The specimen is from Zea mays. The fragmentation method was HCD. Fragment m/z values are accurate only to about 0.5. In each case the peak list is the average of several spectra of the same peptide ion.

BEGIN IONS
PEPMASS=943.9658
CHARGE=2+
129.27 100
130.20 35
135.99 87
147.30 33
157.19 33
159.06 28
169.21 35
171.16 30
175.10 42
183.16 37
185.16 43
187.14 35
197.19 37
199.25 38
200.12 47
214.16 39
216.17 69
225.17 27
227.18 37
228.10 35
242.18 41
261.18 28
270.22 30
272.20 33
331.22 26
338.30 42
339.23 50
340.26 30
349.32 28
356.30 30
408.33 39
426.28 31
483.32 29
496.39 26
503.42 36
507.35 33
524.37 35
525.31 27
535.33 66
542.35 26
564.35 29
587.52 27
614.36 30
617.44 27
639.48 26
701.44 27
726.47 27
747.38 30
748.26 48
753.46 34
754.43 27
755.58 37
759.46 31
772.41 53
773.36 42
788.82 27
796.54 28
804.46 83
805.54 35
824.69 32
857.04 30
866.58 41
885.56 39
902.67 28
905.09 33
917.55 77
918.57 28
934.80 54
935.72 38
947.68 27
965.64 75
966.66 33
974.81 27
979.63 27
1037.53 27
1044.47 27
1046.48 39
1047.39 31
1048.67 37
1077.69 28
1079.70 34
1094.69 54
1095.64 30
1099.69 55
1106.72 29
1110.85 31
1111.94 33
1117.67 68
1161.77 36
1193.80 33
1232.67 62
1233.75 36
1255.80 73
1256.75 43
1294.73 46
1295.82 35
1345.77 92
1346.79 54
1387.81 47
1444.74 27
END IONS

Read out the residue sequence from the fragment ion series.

The neutral mass of the precursor (m/z 943.9658, 2+) is 1885.917 Da.

y series (read from the C-terminus; start 19.018, water plus a proton):
y1 175.10: +156.08 = R
y3 349.32: +174.22 = maybe A + C, or S + S; order not shown
y4 535.33: +186.01 = W
y6 747.38: +212.05 = maybe D + P, or L/I + V; order not shown
y7 804.46: +57.08 = G
y8 917.55: +113.09 = L/I
y9 1046.48: +128.93 = E
y10 1117.67: +71.19 = A
y11 1232.67: +115.00 = D
y12 1345.77: +113.10 = L/I
y13 1444.74: +98.97 = V
Difference between MH+ and the last y ion: 442.18 = a gap, left open

b ions, from the N-terminus, starting at a proton (1.007):
b2 242.18: +241.17 = maybe K/Q + L/I; order not shown
b3 356.30: +114.12 = N
b(n) 542.35: +186.05 = maybe W, or A + D, or E + G, or S + V; order not shown

b 356.30 plus y 1444.74 differs from the neutral mass plus two protons by 86.89 = S

These singly charged ions give only part of the sequence: [241.17]NSVLDAELG[212.05]W[174.22]R. Mass does not tell L from I, so L stands for either.

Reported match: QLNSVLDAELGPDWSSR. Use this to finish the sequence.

241.17: QL, 241.143 by calculation
212.05: PD, 212.080 by calculation
174.22: SS, 174.064 by calculation
Whole peptide: calculated 1885.917 Da, measured 1885.917.

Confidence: very strong
Peak assignments:
mz,ion
157.19,y1-H2O+
159.06,immonium W
175.10,y1+
214.16,a2+
225.17,b2-NH3+
242.18,b2+
331.22,y3-H2O+
338.30,b3-H2O+
339.23,b3-NH3+
349.32,y3+
356.30,b3+
426.28,b4-NH3+
535.33,y4+
542.35,b5+
747.38,y6+
753.46,b7-NH3+
804.46,y7+
805.54,y7+ M+1
917.55,y8+
918.57,y8+ M+1
934.80,precursor-H2O++
1046.48,y9+
1047.39,y9+ M+1
1117.67,y10+
1232.67,y11+
1233.75,y11+ M+1
1345.77,y12+
1346.79,y12+ M+1
1444.74,y13+